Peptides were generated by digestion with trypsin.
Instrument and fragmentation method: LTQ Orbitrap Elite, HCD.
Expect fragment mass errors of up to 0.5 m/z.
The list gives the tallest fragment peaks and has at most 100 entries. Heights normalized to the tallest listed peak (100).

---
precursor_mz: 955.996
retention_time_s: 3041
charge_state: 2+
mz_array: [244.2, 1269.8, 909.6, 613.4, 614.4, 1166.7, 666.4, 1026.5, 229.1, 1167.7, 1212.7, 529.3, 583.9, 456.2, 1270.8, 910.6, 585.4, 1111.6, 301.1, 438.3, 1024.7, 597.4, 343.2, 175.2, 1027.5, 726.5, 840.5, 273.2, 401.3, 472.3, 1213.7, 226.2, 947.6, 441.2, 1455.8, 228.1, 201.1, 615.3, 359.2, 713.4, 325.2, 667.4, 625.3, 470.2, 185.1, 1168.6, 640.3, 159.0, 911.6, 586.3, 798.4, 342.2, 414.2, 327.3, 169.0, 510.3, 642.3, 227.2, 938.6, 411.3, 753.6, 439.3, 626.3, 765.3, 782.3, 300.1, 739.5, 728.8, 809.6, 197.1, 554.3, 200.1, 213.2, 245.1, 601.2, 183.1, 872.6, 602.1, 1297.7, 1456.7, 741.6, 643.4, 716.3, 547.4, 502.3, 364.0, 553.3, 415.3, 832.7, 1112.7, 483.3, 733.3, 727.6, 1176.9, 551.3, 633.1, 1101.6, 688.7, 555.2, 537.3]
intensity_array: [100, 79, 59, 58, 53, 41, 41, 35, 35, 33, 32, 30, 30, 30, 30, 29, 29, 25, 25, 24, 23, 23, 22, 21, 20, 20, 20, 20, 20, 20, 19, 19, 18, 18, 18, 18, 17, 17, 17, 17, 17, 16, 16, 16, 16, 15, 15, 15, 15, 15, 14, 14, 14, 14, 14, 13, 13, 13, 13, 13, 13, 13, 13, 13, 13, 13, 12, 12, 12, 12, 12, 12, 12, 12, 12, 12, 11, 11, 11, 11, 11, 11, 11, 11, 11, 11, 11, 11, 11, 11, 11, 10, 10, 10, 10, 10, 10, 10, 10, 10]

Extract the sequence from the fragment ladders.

Converting the precursor at m/z 955.996 (2+) to neutral mass gives 1909.977 Da.

Take water plus a proton (19.018) as the start and read the y series from the C-terminus:
y2 244.2: +225.2 = perhaps K/Q + P (order unknown)
y3 359.2: +115.0 = D
y4 472.3: +113.1 = L/I
y5 585.4: +113.1 = L/I
y6 713.4: +128.0 = K/Q
y8 909.6: +196.2 = perhaps P + V (order unknown)
y9 1024.7: +115.1 = D
y10 1111.6: +86.9 = S
y11 1212.7: +101.1 = T
y12 1269.8: +57.1 = G
y13 1455.8: +186.0 = W
Intact peptide (MH+) less the final y ion: 455.2 = a gap that this step does not resolve

From the N-terminus, the b series, with one proton (1.007) as its origin:
b2 229.1: +228.1 = perhaps D + L/I, or E + V, or M + P, or N + N (order unknown)
b3 342.2: +113.1 = L/I
b4 456.2: +114.0 = N
b5 642.3: +186.1 = W

These singly charged ions give only part of the sequence: [228.1 Da]LNWGTSD[196.2 Da](K/Q)LLD[225.2 Da]. Mass does not tell L from I, so L stands for either.

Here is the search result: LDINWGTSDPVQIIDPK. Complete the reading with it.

228.1 Da is LD, whose residues add up to 228.111.
196.2 Da is PV, whose residues add up to 196.121.
225.2 Da is PK, whose residues add up to 225.148.
Its calculated mass is 1909.979 Da, and the precursor gives 1909.977.

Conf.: confident, 99%
Annotation:
159.0  imm W
201.1  a2
226.2  y2-H2O
229.1  b2
244.2  y2
342.2  b3
359.2  y3
438.3  b4-H2O
456.2  b4
472.3  y4
585.4  y5
625.3  b5-NH3
642.3  b5
713.4  y6
909.6  y8
910.6  y8 M+1
1024.7  y9
1111.6  y10
1112.7  y10 M+1
1212.7  y11
1213.7  y11 M+1
1269.8  y12
1270.8  y12 M+1
1455.8  y13
1456.7  y13 M+1